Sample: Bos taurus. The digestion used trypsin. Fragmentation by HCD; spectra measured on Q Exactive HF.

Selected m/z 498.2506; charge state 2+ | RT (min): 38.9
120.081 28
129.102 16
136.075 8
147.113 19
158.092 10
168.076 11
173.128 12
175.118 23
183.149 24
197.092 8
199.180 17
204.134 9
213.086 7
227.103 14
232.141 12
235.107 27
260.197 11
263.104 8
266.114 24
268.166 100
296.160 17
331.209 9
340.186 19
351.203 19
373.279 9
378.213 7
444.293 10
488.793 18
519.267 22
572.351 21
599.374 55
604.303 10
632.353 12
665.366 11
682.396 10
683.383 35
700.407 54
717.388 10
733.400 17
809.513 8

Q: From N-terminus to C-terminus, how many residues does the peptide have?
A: The peptide has 9 residues.

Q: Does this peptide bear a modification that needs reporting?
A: None to report.

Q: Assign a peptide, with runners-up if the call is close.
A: DFTLAMAAR, probability 99%

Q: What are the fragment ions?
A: 175.118: y1; 519.267: y5; 632.353: y6; 733.400: y7; 263.104: b2; 158.092: y1-17; 235.107: a2; 120.081: imm F

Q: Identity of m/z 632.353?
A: It is y6 at m/z 632.353: the last 6 residues (LAMAAR), charge 1+.

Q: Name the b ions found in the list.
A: b2.

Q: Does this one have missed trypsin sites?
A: No missed sites.